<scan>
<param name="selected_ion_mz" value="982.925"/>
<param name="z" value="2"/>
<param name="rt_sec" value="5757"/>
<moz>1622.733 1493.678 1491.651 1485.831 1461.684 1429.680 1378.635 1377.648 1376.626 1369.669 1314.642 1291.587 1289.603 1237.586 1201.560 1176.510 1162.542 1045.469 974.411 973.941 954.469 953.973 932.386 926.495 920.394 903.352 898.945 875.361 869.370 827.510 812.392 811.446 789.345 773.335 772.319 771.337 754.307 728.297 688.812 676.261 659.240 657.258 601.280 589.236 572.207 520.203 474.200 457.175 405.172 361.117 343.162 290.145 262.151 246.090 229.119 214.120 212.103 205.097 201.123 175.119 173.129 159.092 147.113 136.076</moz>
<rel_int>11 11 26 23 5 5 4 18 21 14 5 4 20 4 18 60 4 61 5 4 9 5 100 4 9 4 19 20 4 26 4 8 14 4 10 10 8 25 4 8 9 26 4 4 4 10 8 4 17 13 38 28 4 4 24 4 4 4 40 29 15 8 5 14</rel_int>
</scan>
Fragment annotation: 175.12 -> y1; 290.15 -> y2; 405.17 -> y3; 520.20 -> y4; 657.26 -> y5; 728.30 -> y6; 875.36 -> y7; 932.39 -> y8; 1045.47 -> y9; 1176.51 -> y10; 1289.60 -> y11; 1376.63 -> y12; 688.81 -> y12++; 1491.65 -> y13; 229.12 -> b2; 343.16 -> b3; 474.20 -> b4; 676.26 -> b6; 789.35 -> b7; 920.39 -> b8; 457.18 -> b4-NH3; 572.21 -> b5-NH3; 659.24 -> b6-NH3; 771.34 -> b7-H2O; 772.32 -> b7-NH3; 903.35 -> b8-NH3; 201.12 -> a2; 974.41 -> parent-NH3++; 205.10 -> int(GF); 246.09 -> int(NM); 361.12 -> int(NMD)
Shortlist: {"DLNMDSLMIGFAHDDDR": "99%"}
Chemical formula: C81H125N23O30S2; Monoisotopic mass: 1963.8404 Da; Order not shown by the fragments: D1-L2

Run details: Sample from Methylocystis hydrogenophila. The protease here was trypsin. Spectrometer: Q Exactive.